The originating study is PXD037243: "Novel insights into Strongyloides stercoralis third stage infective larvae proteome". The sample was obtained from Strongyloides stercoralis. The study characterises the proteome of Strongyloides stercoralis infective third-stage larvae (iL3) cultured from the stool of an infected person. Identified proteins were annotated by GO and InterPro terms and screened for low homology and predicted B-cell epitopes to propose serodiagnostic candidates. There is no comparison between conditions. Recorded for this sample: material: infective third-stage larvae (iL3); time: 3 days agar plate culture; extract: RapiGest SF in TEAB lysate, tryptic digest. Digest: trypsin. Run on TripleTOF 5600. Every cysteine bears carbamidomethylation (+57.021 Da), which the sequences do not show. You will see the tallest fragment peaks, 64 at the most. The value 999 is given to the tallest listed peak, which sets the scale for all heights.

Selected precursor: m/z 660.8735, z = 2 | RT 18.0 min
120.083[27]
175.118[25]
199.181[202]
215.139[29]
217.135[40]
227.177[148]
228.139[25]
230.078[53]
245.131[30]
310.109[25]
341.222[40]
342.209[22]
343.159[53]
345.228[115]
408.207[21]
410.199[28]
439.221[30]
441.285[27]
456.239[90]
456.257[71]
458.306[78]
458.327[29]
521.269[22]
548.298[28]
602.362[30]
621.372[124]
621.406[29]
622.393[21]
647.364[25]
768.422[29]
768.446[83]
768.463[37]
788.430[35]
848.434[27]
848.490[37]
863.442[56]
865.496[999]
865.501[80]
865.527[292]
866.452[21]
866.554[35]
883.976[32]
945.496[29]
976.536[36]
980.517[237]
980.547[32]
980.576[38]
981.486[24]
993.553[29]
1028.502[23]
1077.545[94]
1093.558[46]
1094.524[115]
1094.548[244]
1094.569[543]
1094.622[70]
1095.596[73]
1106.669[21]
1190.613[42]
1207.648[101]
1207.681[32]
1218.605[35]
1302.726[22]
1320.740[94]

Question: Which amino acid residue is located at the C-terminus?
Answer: R (arginine).

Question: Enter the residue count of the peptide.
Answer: Length: 11 residues.

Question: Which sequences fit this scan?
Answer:
* LLNDPFYIGLR (very high)

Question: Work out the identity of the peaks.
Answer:
ion	m/z
y(7)	865.496
y(9)	1094.569
y(8)	980.517
a(2)	199.181
b(2)	227.177
y(5)	621.372
y(3)	345.228
y(10)	1207.648
y(9)-NH3	1077.545
p	1320.740
b(4)	456.239
y(6)	768.446
y(4)	458.306
b(7)	863.442
internal ND	230.078
y(10)-NH3	1190.613
b(3)	341.222
internal PF-CO	217.135
internal PF	245.131
b(4)-NH3	439.221
y(4)-NH3	441.285
imm. F	120.083
y(1)	175.118

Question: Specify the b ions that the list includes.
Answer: b2, b3, b4 and b7.